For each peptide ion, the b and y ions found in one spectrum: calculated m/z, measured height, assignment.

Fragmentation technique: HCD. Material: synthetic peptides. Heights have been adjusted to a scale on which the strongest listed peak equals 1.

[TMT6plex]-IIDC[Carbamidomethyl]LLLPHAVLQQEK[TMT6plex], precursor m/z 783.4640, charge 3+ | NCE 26
(1391.82 0.010) (y10)
(1278.74 0.250) (y9)
(1181.68 0.070) (y8)
(1070.65 0.620) (b7)
(1044.63 0.210) (y7)
(1003.57 0.050) (y15 2+)
(987.06 0.130) (b15 2+)
(973.59 0.300) (y6)
(957.56 0.330) (b6)
(947.03 0.030) (y14 2+)
(922.54 0.160) (b14 2+)
(889.51 0.120) (y13 2+)
(874.52 0.460) (y5)
(858.51 0.260) (b13 2+)
(844.48 0.210) (b5)
(794.48 0.480) (b12 2+)
(761.44 0.430) (y4)
(737.94 0.790) (b11 2+)
(731.40 0.060) (b4)
(696.41 0.110) (y10 2+)
(688.40 0.590) (b10 2+)
(652.88 0.440) (b9 2+)
(639.87 1.000) (y9 2+)
(633.38 0.280) (y3)
(591.35 0.050) (y8 2+)
(571.37 0.130) (b3)
(522.82 0.010) (y7 2+)
(505.32 0.200) (y2)
(456.34 0.020) (b2)
(376.28 0.150) (y1)
(343.25 0.050) (b1)

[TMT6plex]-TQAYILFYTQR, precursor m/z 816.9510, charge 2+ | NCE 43
(1302.68 0.030) (y10)
(1174.63 0.040) (y9)
(1103.59 0.030) (y8)
(1066.61 0.040) (b7)
(940.53 0.050) (y7)
(919.55 0.240) (b6)
(827.44 0.060) (y6)
(806.46 0.600) (b5)
(714.36 0.090) (y5)
(693.38 1.000) (b4)
(567.29 0.110) (y4)
(530.31 0.880) (b3)
(459.28 0.540) (b2)
(404.23 0.120) (y3)
(331.22 0.480) (b1)
(303.18 0.150) (y2)
(175.12 0.690) (y1)

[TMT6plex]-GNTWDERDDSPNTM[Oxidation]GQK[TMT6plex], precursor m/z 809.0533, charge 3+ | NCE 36
(1405.62 0.032) (b10)
(1318.59 0.113) (b9)
(1203.56 0.032) (b8)
(1107.57 0.097) (y8)
(1088.53 0.032) (b7)
(1020.53 0.048) (y7)
(962.44 0.016) (y14 2+)
(932.43 0.113) (b6)
(923.48 0.016) (y6)
(869.40 0.016) (y13 2+)
(811.89 0.242) (y12 2+)
(747.36 0.032) (y11 2+)
(708.39 0.032) (y4)
(703.31 0.129) (b10 2+)
(688.36 0.097) (b4)
(659.80 1.000) (b9 2+)
(602.28 0.177) (b8 2+)
(561.36 0.290) (y3)
(554.29 0.032) (y8 2+)
(544.77 0.048) (b7 2+)
(510.77 0.032) (y7 2+)
(504.33 0.065) (y2)
(502.28 0.097) (b3)
(401.23 0.081) (b2)
(376.28 0.210) (y1)
(287.19 0.065) (b1)

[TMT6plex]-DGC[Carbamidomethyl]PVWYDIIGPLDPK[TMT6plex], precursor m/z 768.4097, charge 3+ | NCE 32
(1505.73 0.100) (b11)
(1448.71 0.100) (b10)
(1335.62 0.180) (b9)
(1222.54 0.530) (b8)
(1107.51 0.070) (b7)
(968.60 0.120) (y7)
(944.45 0.230) (b6)
(855.51 0.420) (y6)
(798.49 0.320) (y5)
(758.37 0.580) (b5)
(701.44 0.040) (y4)
(588.36 0.150) (y3)
(562.25 0.110) (b3)
(484.80 0.020) (y7 2+)
(473.33 1.000) (y2)
(428.26 0.040) (y6 2+)
(399.75 0.110) (y5 2+)
(376.28 0.070) (y1)

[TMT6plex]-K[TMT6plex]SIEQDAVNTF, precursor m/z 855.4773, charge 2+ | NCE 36
(1443.82 0.010) (b9)
(1329.78 0.040) (b8)
(1230.71 0.100) (b7)
(1159.67 0.190) (b6)
(1044.65 0.030) (b5)
(916.59 0.060) (b4)
(787.54 0.030) (b3)
(772.94 0.010) (b10 2+)
(722.41 0.140) (b9 2+)
(674.46 0.030) (b2)
(665.39 0.150) (b8 2+)
(615.86 0.490) (b7 2+)
(587.43 0.050) (b1)
(580.34 1.000) (b6 2+)
(522.83 0.050) (b5 2+)
(267.13 0.040) (y2)
(166.09 0.020) (y1)

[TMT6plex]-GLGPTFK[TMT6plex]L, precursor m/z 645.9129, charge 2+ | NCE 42
(1004.63 0.130) (y7)
(891.55 0.430) (y6)
(834.53 0.270) (y5)
(802.47 0.190) (b6)
(737.48 0.070) (y4)
(655.40 0.280) (b5)
(636.43 0.310) (y3)
(580.37 0.110) (b7 2+)
(554.35 0.050) (b4)
(489.36 0.440) (y2)
(457.30 0.610) (b3)
(417.77 0.020) (y5 2+)
(400.28 0.700) (b2)
(287.19 1.000) (b1)

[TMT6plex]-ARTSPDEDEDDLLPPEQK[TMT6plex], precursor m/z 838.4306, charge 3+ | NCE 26
(1686.80 0.050) (b13)
(1053.65 0.020) (y7)
(940.57 0.030) (y6)
(892.43 0.040) (b14 2+)
(857.47 0.010) (b6)
(843.90 0.820) (b13 2+)
(827.48 0.720) (y5)
(787.36 0.440) (b12 2+)
(730.82 0.260) (b11 2+)
(730.43 0.110) (y4)
(673.31 0.060) (b10 2+)
(633.38 0.020) (y3)
(615.79 0.010) (b9 2+)
(551.27 0.040) (b8 2+)
(504.33 0.020) (y2)
(470.79 0.030) (y6 2+)
(429.24 0.050) (b6 2+)
(414.24 1.000) (y5 2+)
(376.28 0.020) (y1)
(365.72 0.050) (y4 2+)

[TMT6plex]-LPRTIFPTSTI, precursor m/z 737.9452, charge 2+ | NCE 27
(1242.74 0.070) (b9)
(1132.64 0.430) (y10)
(957.61 0.280) (b6)
(810.54 0.110) (b5)
(672.40 1.000) (b10 2+)
(665.35 0.110) (y6)
(621.87 0.340) (b9 2+)
(578.36 0.170) (b8 2+)
(527.83 0.100) (b7 2+)
(518.28 0.420) (y5)
(479.31 0.130) (b6 2+)
(405.77 0.020) (b5 2+)
(343.25 0.620) (b1)
(320.18 0.060) (y3)
(233.15 0.150) (y2)
(132.10 0.020) (y1)

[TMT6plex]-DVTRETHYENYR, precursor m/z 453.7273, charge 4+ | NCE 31
(931.50 0.020) (b6)
(744.33 0.380) (y5)
(737.86 0.030) (b10 2+)
(734.35 0.010) (y11 2+)
(684.82 0.010) (y10 2+)
(680.84 0.030) (b9 2+)
(616.32 0.050) (b8 2+)
(581.27 0.580) (y4)
(556.24 0.020) (y8 2+)
(546.60 0.020) (b11 3+)
(545.31 0.020) (b3)
(534.79 1.000) (b7 2+)
(492.24 0.060) (b10 3+)
(491.72 0.050) (y7 2+)
(489.90 0.150) (y11 3+)
(466.26 0.300) (b6 2+)
(454.23 0.870) (b9 3+)
(452.23 0.390) (y3)
(444.27 0.120) (b2)
(441.20 0.040) (y6 2+)
(415.73 0.100) (b5 2+)
(411.21 0.040) (b8 3+)
(372.67 0.110) (y5 2+)
(356.86 0.120) (b7 3+)
(351.21 0.050) (b4 2+)
(345.20 0.190) (b1)
(338.18 0.090) (y2)
(175.12 0.100) (y1)

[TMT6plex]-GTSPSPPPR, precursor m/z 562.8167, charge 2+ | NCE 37
(950.51 0.070) (b8)
(838.44 0.100) (y8)
(737.39 0.150) (y7)
(659.36 1.000) (b5)
(650.36 0.240) (y6)
(553.31 0.100) (y5)
(475.27 0.270) (b3)
(466.28 0.290) (y4)
(388.24 0.090) (b2)
(369.22 0.050) (y3)
(272.17 0.050) (y2)
(175.12 0.240) (y1)

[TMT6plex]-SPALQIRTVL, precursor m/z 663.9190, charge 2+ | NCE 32
(1010.64 0.910) (y9)
(913.58 0.060) (y8)
(842.55 0.060) (y7)
(839.52 0.120) (b6)
(729.46 0.070) (y6)
(726.43 0.280) (b5)
(598.38 0.550) (b4)
(548.84 0.150) (b8 2+)
(505.82 0.050) (y9 2+)
(498.31 0.370) (b7 2+)
(488.32 0.060) (y4)
(485.29 0.110) (b3)
(317.20 1.000) (b1)
(231.17 0.040) (y2)